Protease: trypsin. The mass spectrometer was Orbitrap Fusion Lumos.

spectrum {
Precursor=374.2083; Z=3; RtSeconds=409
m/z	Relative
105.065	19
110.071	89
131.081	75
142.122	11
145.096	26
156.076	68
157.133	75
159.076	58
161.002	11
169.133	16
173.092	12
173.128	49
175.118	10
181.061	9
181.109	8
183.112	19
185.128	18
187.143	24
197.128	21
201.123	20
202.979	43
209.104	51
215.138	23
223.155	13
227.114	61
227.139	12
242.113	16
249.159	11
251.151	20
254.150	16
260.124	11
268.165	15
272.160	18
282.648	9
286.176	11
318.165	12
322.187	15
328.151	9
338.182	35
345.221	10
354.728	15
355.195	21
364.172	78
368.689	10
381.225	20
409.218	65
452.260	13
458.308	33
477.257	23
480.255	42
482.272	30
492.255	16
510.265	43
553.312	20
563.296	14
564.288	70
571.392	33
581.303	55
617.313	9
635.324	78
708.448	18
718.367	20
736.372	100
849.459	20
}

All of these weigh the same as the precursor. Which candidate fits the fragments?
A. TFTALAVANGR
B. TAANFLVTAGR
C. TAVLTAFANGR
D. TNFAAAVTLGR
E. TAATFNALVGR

TAVLTAFANGR, listed as C.

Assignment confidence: 0.98
Fragment assignments:
145.096  a(2)
173.092  b(2)
175.118  y(1)
254.150  b(3)-H2O
268.165  internal-LTA-H2O
272.160  b(3)
282.648  y(5) 2+
286.176  internal-LTA
318.165  y(6) 2+
368.689  y(7) 2+
564.288  y(5)
635.324  y(6)
718.367  y(7)-H2O
736.372  y(7)
849.459  y(8)